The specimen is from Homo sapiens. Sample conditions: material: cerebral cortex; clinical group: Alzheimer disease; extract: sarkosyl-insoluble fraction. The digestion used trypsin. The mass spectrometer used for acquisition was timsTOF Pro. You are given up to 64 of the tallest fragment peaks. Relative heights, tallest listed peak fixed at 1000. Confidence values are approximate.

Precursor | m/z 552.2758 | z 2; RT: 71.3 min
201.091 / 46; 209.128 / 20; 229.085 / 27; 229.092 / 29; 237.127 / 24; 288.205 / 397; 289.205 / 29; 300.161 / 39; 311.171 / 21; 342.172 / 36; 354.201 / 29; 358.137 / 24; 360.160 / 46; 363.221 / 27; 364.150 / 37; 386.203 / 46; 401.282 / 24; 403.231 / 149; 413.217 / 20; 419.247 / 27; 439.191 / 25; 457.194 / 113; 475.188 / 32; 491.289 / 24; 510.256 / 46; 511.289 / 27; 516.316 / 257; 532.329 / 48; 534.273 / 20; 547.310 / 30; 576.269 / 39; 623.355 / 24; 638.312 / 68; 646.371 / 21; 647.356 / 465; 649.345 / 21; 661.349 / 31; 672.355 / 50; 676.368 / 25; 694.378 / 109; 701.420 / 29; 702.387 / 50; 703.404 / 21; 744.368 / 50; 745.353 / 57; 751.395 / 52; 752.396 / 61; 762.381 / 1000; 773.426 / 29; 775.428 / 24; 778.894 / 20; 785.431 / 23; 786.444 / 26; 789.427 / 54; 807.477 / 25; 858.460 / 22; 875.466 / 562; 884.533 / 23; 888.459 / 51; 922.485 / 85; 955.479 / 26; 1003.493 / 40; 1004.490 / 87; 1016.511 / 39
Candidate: (fo)-AEIDMLDIR, 85%
Modified residues: formylation on the N-terminus
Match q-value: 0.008
Protein: Annexin A4 (ANXA4, P09525)
Species: Homo sapiens
Precursor neutral mass: 1102.537 Da
Labelled peaks:
762.38	y6
875.47	y7
647.36	y5
288.21	y2
516.32	y4
403.23	y3
457.19	b4
745.35	y6-NH3
744.37	y6-H2O
360.16	internal IDM
201.09	a2
386.20	y3-NH3
342.17	b3
475.19	internal DMLD
229.09	b2